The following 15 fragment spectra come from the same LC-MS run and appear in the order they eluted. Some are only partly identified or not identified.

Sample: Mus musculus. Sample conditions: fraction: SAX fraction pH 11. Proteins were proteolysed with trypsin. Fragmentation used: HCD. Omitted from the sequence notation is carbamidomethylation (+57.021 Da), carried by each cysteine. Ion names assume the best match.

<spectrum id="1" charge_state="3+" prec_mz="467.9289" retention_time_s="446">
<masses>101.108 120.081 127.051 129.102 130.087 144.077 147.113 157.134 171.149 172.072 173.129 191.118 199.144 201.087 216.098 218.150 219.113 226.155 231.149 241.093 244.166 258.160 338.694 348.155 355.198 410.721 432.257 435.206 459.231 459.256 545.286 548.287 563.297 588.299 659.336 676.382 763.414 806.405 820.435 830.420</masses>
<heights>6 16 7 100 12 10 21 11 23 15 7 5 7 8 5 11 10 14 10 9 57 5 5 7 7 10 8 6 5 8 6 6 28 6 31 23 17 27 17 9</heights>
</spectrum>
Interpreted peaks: 129.102 -> y1-H2O | 171.149 -> a2 | 147.113 -> y1 | 130.087 -> y1-NH3 | 218.150 -> y2 | 199.144 -> b2 | 101.108 -> imm. K
Proposed sequence: VVALSNNKKDDAK
Probability: 0.90
Not ruled out: none
Calculated monoisotopic mass: 1400.7623 Da
Error: +1.8 ppm
Source protein: Erbin (Erbin, Q80TH2)
Protein positions: 623-635
Organism: Mus musculus
Neutral mass: 1400.765 Da
Order taken from the database: A3-D11

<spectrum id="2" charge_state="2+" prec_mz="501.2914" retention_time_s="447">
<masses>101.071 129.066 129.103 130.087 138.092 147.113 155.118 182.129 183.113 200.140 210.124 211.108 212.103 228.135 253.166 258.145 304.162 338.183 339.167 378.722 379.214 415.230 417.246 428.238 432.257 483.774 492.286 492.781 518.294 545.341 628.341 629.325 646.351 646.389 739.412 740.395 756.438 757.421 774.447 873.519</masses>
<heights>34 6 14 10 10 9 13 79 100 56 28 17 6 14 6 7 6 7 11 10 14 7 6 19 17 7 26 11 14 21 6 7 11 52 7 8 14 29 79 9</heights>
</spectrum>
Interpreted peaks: 774.447 -> y6 | 200.140 -> a2 | 646.389 -> y5 | 101.071 -> a1 | 757.421 -> y6-NH3 | 210.124 -> b2-H2O | 492.286 -> parent-H2O^2 | 545.341 -> y4 | 428.238 -> b7^2 | 211.108 -> b2-NH3 | 432.257 -> y3 | 228.135 -> b2 | 756.438 -> y6-H2O | 379.214 -> y6-NH3^2 | 129.103 -> y1-H2O | 492.781 -> parent-NH3^2 | 339.167 -> b3-NH3 | 378.722 -> y6-H2O^2 | 130.087 -> y1-NH3 | 873.519 -> y7 | 147.113 -> y1 | 338.183 -> b3-H2O | 258.145 -> y2-H2O | 415.230 -> y3-NH3
Proposed sequence: QVQTLREK
Probability: 0.99
Not ruled out: none
Calculated monoisotopic mass: 1000.5665 Da
Error: +1.7 ppm
Source protein: Unconventional myosin-Ia (Myo1a, O88329)
Protein positions: 840-847
Organism: Mus musculus
Neutral mass: 1000.568 Da
Order taken from the database: R6-E7

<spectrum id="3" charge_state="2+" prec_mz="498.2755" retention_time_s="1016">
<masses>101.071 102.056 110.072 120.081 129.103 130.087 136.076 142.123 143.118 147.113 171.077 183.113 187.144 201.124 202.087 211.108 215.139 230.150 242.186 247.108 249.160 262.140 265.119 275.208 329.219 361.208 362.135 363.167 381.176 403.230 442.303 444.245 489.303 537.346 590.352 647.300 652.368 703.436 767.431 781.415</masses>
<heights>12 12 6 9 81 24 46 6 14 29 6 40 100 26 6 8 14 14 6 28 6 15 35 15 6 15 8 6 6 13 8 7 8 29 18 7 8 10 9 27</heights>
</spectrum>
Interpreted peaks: 129.103 -> y1-H2O | 136.076 -> imm. Y | 265.119 -> a2 | 147.113 -> y1 | 130.087 -> y1-NH3 | 590.352 -> y5 | 262.140 -> y2 | 361.208 -> y3 | 102.056 -> a1 | 703.436 -> y6 | 442.303 -> internal LTKV | 489.303 -> y4 | 444.245 -> internal TKVD | 329.219 -> internal TKV
Proposed sequence: EYLTKVDK
Probability: 0.99
Not ruled out: none
Calculated monoisotopic mass: 994.5335 Da
Error: +2.9 ppm
Neutral mass: 994.536 Da
Order taken from the database: E1-Y2

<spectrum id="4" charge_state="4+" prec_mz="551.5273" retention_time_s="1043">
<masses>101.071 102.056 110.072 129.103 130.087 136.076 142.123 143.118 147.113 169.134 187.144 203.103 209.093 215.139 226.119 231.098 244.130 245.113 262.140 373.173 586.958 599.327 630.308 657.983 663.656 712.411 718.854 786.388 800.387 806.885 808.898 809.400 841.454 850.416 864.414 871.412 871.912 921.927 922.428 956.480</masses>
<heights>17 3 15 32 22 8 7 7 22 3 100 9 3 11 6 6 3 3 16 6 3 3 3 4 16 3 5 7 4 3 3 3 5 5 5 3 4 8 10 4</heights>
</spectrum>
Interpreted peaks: 187.144 -> a2 | 129.103 -> y1-H2O | 147.113 -> y1 | 130.087 -> y1-NH3 | 101.071 -> imm. Q | 663.656 -> y16^3 | 262.140 -> y2 | 110.072 -> imm. H | 215.139 -> b2 | 203.103 -> internal TE-CO | 136.076 -> imm. Y | 231.098 -> internal TE | 373.173 -> y3-NH3 | 244.130 -> y2-H2O | 245.113 -> y2-NH3 | 102.056 -> imm. E | 586.958 -> y14^3
Proposed sequence: TLTEETRQHQARAQYQDK
Probability: 0.60
Not ruled out: none
Neutral mass: 2202.080 Da

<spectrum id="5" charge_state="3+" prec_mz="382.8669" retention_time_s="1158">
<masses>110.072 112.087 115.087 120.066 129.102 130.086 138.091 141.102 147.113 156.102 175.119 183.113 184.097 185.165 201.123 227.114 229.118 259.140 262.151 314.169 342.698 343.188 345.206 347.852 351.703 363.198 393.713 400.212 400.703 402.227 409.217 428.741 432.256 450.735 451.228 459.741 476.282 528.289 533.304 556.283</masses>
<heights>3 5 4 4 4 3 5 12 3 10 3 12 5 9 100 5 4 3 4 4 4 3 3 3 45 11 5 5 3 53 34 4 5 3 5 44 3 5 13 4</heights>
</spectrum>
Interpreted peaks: 201.123 -> a2 | 402.227 -> y7^2 | 459.741 -> y8^2 | 533.304 -> y5 | 363.198 -> y3 | 393.713 -> y7-NH3^2 | 451.228 -> y8-NH3^2 | 112.087 -> imm. R-NH3 | 229.118 -> b2 | 120.066 -> y1 | 259.140 -> y2-NH3 | 345.206 -> y6^2 | 450.735 -> y8-H2O^2 | 476.282 -> y4
Proposed sequence: DLDNRGLSRT
Probability: 0.99
Not ruled out: none
Calculated monoisotopic mass: 1145.5789 Da
Error: -0.0 ppm
Source protein: Dolichyl-diphosphooligosaccharide--protein glycosyltransferase subunit STT3A (Stt3a, P46978)
Protein positions: 696-705
Organism: Mus musculus
Neutral mass: 1145.579 Da
Order taken from the database: D1-L2, S8-R9

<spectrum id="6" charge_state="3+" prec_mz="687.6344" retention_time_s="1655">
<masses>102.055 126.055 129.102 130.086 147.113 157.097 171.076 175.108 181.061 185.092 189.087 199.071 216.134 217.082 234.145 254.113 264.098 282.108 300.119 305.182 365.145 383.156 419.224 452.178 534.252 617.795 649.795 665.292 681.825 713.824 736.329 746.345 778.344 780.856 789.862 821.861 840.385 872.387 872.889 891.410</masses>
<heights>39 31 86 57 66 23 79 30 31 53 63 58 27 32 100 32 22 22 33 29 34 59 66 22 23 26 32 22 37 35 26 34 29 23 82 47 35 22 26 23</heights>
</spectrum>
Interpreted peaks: 234.145 -> y2 | 129.102 -> y1-H2O | 789.862 -> y15-CH4SO^2 | 147.113 -> y1 | 419.224 -> y4 | 189.087 -> a2 | 199.071 -> b2-H2O | 130.086 -> y1-NH3 | 821.861 -> y15^2 | 102.055 -> a1 | 681.825 -> y13-CH4SO^2 | 840.385 -> y16-CH4SO^2 | 713.824 -> y13^2 | 746.345 -> y14-CH4SO^2 | 300.119 -> b3-H2O | 217.082 -> b2 | 649.795 -> y12^2 | 305.182 -> y3 | 778.344 -> y14^2 | 216.134 -> y2-H2O | 617.795 -> y12-CH4SO^2 | 872.889 -> y16^2 isotope | 736.329 -> y7 | 534.252 -> y5 | 665.292 -> y6 | 872.387 -> y16^2
Proposed sequence: ESTTSEQSARM(+15.99)TAMDNASK
Probability: 0.99
Not ruled out: none
Calculated monoisotopic mass: 2059.8786 Da
Error: +1.3 ppm
Source protein: ATP synthase F(1) complex subunit gamma, mitochondrial (Atp5f1c, Q91VR2)
Protein positions: 244-262
Organism: Mus musculus
Neutral mass: 2059.881 Da
Order taken from the database: E1-S2, S8-T12

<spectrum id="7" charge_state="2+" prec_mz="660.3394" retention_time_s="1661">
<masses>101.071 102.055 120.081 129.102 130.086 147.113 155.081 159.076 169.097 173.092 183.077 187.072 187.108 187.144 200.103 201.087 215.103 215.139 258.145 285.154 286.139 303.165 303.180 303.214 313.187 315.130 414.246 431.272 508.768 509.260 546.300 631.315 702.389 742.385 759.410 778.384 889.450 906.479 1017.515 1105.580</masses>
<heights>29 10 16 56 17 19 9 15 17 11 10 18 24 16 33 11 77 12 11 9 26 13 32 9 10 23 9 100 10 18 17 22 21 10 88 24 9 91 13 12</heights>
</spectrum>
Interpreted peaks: 431.272 -> y3 | 906.479 -> y8 | 759.410 -> y7 | 215.103 -> b2 | 129.102 -> y1-H2O | 200.103 -> internal AQ | 101.071 -> imm. Q | 286.139 -> b3 | 187.108 -> a2 | 315.130 -> internal DAQ | 702.389 -> y6 | 147.113 -> y1 | 187.072 -> internal DA | 509.260 -> y9-NH3^2 | 130.086 -> y1-NH3 | 546.300 -> y4 | 120.081 -> imm. F | 159.076 -> internal DA-CO | 1017.515 -> y9-NH3 | 1105.580 -> y10 | 258.145 -> a3 | 742.385 -> y7-NH3 | 508.768 -> y9-H2O^2 | 303.214 -> y2 | 889.450 -> y8-NH3 | 414.246 -> y3-NH3
Proposed sequence: VDAQFGGVDQRK
Probability: 0.99
Not ruled out: none
Calculated monoisotopic mass: 1318.6630 Da
Error: +1.0 ppm
Source protein: Tyrosine--tRNA ligase, cytoplasmic (Yars1, Q91WQ3)
Protein positions: 179-190
Organism: Mus musculus
Neutral mass: 1318.664 Da
Order taken from the database: V1-D2, G7-V8

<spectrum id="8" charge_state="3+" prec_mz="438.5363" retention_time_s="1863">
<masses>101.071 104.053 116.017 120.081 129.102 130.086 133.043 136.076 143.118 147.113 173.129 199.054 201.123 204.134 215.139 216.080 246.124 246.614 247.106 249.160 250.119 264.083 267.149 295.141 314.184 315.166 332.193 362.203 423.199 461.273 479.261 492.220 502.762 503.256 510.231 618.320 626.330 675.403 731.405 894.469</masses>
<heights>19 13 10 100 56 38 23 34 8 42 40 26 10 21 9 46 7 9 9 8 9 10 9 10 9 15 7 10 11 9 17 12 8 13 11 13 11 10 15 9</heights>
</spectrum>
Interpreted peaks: 129.102 -> y1-H2O | 147.113 -> y1 | 130.086 -> y1-NH3 | 136.076 -> imm. Y | 133.043 -> a1 | 101.071 -> imm. Q | 731.405 -> y6 | 104.053 -> imm. M | 503.256 -> y8-NH3^2 | 618.320 -> y5 | 264.083 -> a2 | 894.469 -> y7 | 502.762 -> y8-H2O^2
Proposed sequence: CMQYLDRAEK
Probability: 0.90
Not ruled out: none
Calculated monoisotopic mass: 1312.5904 Da
Error: -2.5 ppm
Source protein: Vacuolar protein sorting-associated protein 4A (Vps4a, Q8VEJ9)
Protein positions: 60-69
Organism: Mus musculus
Neutral mass: 1312.587 Da
Order taken from the database: C1-Q3, D6-E9

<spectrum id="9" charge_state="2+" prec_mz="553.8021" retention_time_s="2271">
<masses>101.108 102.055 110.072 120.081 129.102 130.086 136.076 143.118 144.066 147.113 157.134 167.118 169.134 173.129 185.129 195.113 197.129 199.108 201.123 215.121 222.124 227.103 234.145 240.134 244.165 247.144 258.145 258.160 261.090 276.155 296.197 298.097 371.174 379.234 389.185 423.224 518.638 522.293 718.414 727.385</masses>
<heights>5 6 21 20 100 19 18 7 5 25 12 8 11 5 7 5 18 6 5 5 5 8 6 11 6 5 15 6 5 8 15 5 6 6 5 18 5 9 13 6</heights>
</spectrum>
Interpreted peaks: 129.102 -> y1-H2O | 147.113 -> y1 | 120.081 -> imm. F | 130.086 -> y1-NH3 | 423.224 -> y3 | 258.145 -> y2-H2O | 296.197 -> internal PVV | 718.414 -> y6 | 522.293 -> y4 | 276.155 -> y2 | 102.055 -> imm. E | 371.174 -> b3-H2O | 101.108 -> a1 | 389.185 -> b3
Proposed sequence: KMEPVVFEK
Probability: 0.99
Not ruled out: none
Calculated monoisotopic mass: 1105.5842 Da
Error: +4.9 ppm
Source protein: Stromal membrane-associated protein 2 (Smap2, Q7TN29)
Protein positions: 152-160
Organism: Mus musculus
Neutral mass: 1105.590 Da
Order taken from the database: K1-E3, P4-V5

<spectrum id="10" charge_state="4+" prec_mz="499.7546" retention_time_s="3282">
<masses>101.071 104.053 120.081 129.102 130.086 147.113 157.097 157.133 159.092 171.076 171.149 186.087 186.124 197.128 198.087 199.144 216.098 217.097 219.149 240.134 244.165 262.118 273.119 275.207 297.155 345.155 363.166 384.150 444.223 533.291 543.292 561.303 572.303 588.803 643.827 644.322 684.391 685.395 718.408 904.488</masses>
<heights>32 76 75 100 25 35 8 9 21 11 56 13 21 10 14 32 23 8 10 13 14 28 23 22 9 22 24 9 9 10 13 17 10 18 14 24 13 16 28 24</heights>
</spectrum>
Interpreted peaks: 129.102 -> y1-H2O | 104.053 -> imm. M | 120.081 -> imm. F | 171.149 -> a2 | 147.113 -> y1 | 199.144 -> b2 | 101.071 -> imm. Q | 718.408 -> y6 | 262.118 -> internal FN | 130.086 -> y1-NH3 | 644.322 -> y11-NH3^2 | 363.166 -> internal FNT | 904.488 -> y7 | 273.119 -> internal QSG | 216.098 -> internal NT | 345.155 -> internal FNT-H2O | 275.207 -> y2 | 159.092 -> imm. W | 186.124 -> internal GK | 588.803 -> y10^2 | 561.303 -> b5 | 643.827 -> y11-H2O^2 | 198.087 -> internal NT-H2O | 186.087 -> internal GQ | 543.292 -> b5-H2O | 533.291 -> y4
Proposed sequence: VVFNTMQSGQWGKEEKK
Probability: 0.99
Not ruled out: none
Calculated monoisotopic mass: 1994.9884 Da
Error: +0.4 ppm
Source protein: Galectin-4 (Lgals4, Q8K419)
Protein positions: 74-90
Organism: Mus musculus
Neutral mass: 1994.989 Da
Order taken from the database: F3-T5, M6-Q7, S8-Q10, G12-K13

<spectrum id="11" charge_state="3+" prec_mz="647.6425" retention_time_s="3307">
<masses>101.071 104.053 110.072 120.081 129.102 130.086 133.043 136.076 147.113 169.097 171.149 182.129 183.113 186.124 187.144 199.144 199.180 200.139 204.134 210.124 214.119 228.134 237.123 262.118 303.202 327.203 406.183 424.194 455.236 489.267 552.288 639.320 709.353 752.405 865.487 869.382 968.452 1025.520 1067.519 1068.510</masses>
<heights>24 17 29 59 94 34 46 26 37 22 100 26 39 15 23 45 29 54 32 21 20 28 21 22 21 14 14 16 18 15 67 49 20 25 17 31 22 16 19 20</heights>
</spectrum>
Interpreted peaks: 129.102 -> y1-H2O | 552.288 -> y6 | 639.320 -> y7 | 133.043 -> imm. C(cam) | 147.113 -> y1 | 130.086 -> y1-NH3 | 110.072 -> imm. H | 752.405 -> y8 | 214.119 -> b2 | 455.236 -> y5 | 865.487 -> y9 | 1025.520 -> y10 | 424.194 -> b5-H2O | 186.124 -> a2 | 406.183 -> internal PGGGH
Proposed sequence: VNNGGCSNLCLLSPGGGHK
Probability: 0.90
Not ruled out: none
Calculated monoisotopic mass: 1939.8993 Da
Error: +3.3 ppm
Source protein: Prolow-density lipoprotein receptor-related protein 1 (Lrp1, Q91ZX7)
Protein positions: 3297-3315
Organism: Mus musculus
Neutral mass: 1939.906 Da
Order taken from the database: V1-N2, N3-L9, G15-H18

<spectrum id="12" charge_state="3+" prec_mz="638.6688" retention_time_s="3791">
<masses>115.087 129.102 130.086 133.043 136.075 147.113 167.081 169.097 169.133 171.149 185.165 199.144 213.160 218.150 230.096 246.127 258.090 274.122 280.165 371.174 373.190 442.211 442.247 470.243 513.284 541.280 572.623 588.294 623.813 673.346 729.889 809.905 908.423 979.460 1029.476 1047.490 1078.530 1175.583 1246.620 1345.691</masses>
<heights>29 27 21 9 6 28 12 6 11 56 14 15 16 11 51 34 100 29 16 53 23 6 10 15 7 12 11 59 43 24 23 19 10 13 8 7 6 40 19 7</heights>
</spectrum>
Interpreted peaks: 258.090 -> internal PC | 588.294 -> y11^2 | 171.149 -> a2 | 371.174 -> internal PCL | 230.096 -> internal PC-CO | 623.813 -> y12^2 | 1175.583 -> y11 | 246.127 -> internal CL-CO | 274.122 -> internal CL | 147.113 -> y1 | 129.102 -> y1-H2O | 673.346 -> y13^2 | 373.190 -> internal CLV | 729.889 -> y14^2 | 130.086 -> y1-NH3 | 809.905 -> y15^2 | 1246.620 -> y12 | 213.160 -> internal LV | 470.243 -> internal VPCL | 199.144 -> b2 | 185.165 -> internal LV-CO | 979.460 -> y9 | 541.280 -> internal PCLVA | 218.150 -> y2 | 572.623 -> y16^3 | 908.423 -> y8 | 133.043 -> imm. C(cam) | 1345.691 -> y13 | 1078.530 -> y10 | 169.097 -> internal AP
Proposed sequence: VVPCLVAPVAGRECSTAK
Probability: 0.99
Not ruled out: none
Calculated monoisotopic mass: 1912.9863 Da
Error: -0.9 ppm
Source protein: Filamin-B (Flnb, Q80X90)
Protein positions: 988-1005
Organism: Mus musculus
Neutral mass: 1912.985 Da
Order taken from the database: G11-T16

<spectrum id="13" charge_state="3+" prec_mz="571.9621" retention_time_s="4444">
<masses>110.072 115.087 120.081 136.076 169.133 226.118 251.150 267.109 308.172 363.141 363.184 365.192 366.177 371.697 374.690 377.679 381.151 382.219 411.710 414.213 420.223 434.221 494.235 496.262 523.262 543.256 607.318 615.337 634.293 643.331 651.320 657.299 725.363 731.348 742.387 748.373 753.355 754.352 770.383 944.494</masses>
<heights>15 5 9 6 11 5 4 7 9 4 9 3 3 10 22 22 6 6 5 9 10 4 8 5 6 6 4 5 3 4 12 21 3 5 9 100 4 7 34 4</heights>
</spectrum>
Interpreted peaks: 748.373 -> y6 | 770.383 -> b6 | 374.690 -> y6^2 | 657.299 -> b5 | 110.072 -> imm. H | 651.320 -> y5 | 742.387 -> a6 | 414.213 -> b3 | 120.081 -> imm. F | 494.235 -> internal LHEN | 267.109 -> internal HE | 381.151 -> internal HEN | 523.262 -> y4 | 136.076 -> imm. Y | 543.256 -> b4 | 382.219 -> internal PQR | 496.262 -> internal PQRN | 731.348 -> y6-NH3 | 226.118 -> internal PQ | 363.141 -> internal HEN-H2O | 753.355 -> b6-NH3 | 251.150 -> internal LH | 434.221 -> b7^2 | 643.331 -> internal PQRNF | 944.494 -> y8 | 366.177 -> y6-NH3^2 | 634.293 -> y5-NH3
Proposed sequence: YLHENLPVPQRNFS
Probability: 0.99
Not ruled out: none
Calculated monoisotopic mass: 1712.8635 Da
Error: +0.6 ppm
Source protein: Delta-1-pyrroline-5-carboxylate synthase (Aldh18a1, Q9Z110)
Protein positions: 782-795
Organism: Mus musculus
Neutral mass: 1712.864 Da
Order taken from the database: Y1-H3, R11-S14

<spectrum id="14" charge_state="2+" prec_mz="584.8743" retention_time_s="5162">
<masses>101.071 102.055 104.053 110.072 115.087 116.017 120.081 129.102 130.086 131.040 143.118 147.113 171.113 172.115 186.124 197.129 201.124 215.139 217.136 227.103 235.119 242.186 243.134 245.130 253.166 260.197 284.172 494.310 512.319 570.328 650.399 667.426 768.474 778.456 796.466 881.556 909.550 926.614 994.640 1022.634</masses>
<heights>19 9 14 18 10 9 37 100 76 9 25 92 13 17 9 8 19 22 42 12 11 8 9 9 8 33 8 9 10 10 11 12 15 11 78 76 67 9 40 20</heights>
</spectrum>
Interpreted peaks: 129.102 -> y1-H2O | 147.113 -> y1 | 796.466 -> b7 | 130.086 -> y1-NH3 | 881.556 -> a8 | 909.550 -> b8 | 994.640 -> a9 | 260.197 -> y2 | 215.139 -> a2 | 1022.634 -> b9 | 101.071 -> imm. Q | 768.474 -> a7 | 650.399 -> b6-H2O | 778.456 -> b7-H2O | 512.319 -> b4 | 494.310 -> b4-H2O | 243.134 -> b2 | 926.614 -> y8 | 102.055 -> a1 | 242.186 -> y2-H2O
Proposed sequence: ELLRVGQLLK
Probability: 0.99
Not ruled out: none
Calculated monoisotopic mass: 1167.7339 Da
Error: +0.1 ppm
Source protein: ATP synthase peripheral stalk subunit OSCP, mitochondrial (Atp5po, Q9DB20)
Protein positions: 61-70
Organism: Mus musculus
Neutral mass: 1167.734 Da
Order taken from the database: E1-L2, L3-R4, V5-Q7

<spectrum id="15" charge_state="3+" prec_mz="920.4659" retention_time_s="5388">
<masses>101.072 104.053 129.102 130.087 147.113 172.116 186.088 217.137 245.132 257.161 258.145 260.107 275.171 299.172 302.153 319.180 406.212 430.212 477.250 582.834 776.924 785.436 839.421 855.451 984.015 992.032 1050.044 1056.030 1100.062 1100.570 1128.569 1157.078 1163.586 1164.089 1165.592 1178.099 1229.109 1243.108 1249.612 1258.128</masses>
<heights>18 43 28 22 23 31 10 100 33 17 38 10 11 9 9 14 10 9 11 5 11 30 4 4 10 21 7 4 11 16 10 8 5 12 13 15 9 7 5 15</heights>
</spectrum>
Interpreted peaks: 217.137 -> a2 | 104.053 -> imm. M | 258.145 -> y2-NH3 | 245.132 -> b2 | 785.436 -> y15^2 | 129.102 -> y1-H2O | 147.113 -> y1 | 130.087 -> y1-NH3 | 992.032 -> y19^2 | 101.072 -> imm. Q | 257.161 -> y2-H2O | 1100.570 -> y21^2 isotope | 1258.128 -> y24^2 | 1165.592 -> y22^2 | 275.171 -> y2 | 477.250 -> y4 | 1100.062 -> y21^2 | 776.924 -> y15-NH3^2 | 260.107 -> internal QM | 406.212 -> y3 | 186.088 -> internal GQ | 302.153 -> b3 | 430.212 -> b4 | 299.172 -> internal LGQ | 1157.078 -> y22-NH3^2 | 1243.108 -> b24^2 | 1249.612 -> y24-NH3^2
Proposed sequence: MLGQMTDQVADLRARGQGASPVAMQK
Probability: 0.90
Not ruled out: none
Calculated monoisotopic mass: 2758.3677 Da
Error: +3.0 ppm
Source protein: Vinculin (Vcl, Q64727)
Protein positions: 327-352
Organism: Mus musculus
Neutral mass: 2758.376 Da
Order taken from the database: M1-L2, T6-D7, Q8-D11, L12-V22